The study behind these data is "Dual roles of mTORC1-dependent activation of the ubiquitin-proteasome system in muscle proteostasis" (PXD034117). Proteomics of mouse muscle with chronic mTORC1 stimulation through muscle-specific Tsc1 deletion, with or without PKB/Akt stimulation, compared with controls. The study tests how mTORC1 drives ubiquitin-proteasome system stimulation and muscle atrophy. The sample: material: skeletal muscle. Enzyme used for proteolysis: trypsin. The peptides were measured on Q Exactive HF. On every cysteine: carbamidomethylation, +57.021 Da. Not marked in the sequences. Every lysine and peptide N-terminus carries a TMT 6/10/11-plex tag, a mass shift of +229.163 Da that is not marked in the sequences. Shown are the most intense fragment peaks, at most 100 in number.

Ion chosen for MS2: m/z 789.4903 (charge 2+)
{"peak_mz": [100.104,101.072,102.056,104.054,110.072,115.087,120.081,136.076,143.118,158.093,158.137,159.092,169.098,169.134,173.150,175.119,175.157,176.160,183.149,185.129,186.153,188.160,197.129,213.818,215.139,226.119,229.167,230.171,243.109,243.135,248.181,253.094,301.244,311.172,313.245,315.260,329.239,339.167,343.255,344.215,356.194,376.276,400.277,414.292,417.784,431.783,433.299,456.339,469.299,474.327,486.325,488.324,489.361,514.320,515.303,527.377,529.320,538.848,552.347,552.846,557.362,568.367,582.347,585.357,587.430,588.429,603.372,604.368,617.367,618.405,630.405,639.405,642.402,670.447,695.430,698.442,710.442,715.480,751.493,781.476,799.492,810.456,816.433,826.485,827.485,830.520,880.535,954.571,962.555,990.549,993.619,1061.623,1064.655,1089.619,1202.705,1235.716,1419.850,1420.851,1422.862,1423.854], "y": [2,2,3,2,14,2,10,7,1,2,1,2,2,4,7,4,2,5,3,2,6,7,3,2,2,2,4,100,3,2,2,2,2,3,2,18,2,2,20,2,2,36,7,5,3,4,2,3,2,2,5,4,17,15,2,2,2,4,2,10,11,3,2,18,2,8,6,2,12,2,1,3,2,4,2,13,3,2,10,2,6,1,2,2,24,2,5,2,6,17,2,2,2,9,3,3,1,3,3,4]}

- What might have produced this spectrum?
  IGNALEYVLK
ID confidence: 99%

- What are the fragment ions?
  102.056 = imm E | 136.076 = imm Y | 185.129 = int(AL) | 215.139 = int(LE-CO) | 230.171 = whole tag | 243.109 = int(GNA) | 243.135 = int(LE) | 315.260 = a1 | 343.255 = b1 | 356.194 = int(GNAL) | 376.276 = y1 | 400.277 = b2 | 486.325 = a3 | 489.361 = y2 | 514.320 = b3 | 557.362 = a4 | 585.357 = b4 | 588.429 = y3 | 670.447 = a5 | 698.442 = b5 | 751.493 = y4 | 799.492 = a6 | 810.456 = b6-NH3 | 827.485 = b6 | 880.535 = y5 | 962.555 = a7 | 990.549 = b7 | 993.619 = y6 | 1061.623 = a8 | 1064.655 = y7 | 1089.619 = b8 | 1202.705 = b9 | 1235.716 = y9

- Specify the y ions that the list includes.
  y1, y2, y3, y4, y5, y6, y7 and y9.

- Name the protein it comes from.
  Collagen alpha-3(VI) chain (Col6a3, E9PWQ3), residues 1309 to 1318.